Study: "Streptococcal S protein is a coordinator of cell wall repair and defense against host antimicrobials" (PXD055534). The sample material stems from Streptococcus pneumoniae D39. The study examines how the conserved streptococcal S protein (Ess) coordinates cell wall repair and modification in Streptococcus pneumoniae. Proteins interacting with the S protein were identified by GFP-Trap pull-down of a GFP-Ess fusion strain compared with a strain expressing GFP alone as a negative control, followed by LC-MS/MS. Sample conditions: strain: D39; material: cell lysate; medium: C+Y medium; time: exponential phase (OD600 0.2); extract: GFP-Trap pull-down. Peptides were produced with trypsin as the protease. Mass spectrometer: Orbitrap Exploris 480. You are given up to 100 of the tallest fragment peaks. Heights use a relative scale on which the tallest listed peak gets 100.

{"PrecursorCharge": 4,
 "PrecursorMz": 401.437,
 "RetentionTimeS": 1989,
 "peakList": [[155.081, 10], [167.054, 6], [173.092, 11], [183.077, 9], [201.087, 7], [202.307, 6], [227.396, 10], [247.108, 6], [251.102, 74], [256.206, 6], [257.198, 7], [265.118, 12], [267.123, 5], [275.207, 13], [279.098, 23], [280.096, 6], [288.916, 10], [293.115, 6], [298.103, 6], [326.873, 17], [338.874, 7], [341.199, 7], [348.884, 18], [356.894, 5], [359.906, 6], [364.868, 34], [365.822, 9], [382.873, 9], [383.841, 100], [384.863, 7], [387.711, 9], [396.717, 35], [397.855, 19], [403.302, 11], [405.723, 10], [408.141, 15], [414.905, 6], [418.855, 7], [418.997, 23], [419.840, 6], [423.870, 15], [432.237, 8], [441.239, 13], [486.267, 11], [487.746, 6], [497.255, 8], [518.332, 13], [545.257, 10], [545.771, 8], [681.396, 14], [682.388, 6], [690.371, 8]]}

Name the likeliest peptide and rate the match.
DYEANEAEYDKKK
Reliability: confident, 99%

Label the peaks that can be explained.
275.207 -> y2; 403.302 -> y3; 518.332 -> y4; 681.396 -> y5; 341.199 -> y5++; 405.723 -> y6++; 441.239 -> y7++; 279.098 -> b2; 408.141 -> b3; 257.198 -> y2-H2O; 396.717 -> y6-H2O++; 432.237 -> y7-H2O++; 497.255 -> y8-NH3++; 251.102 -> a2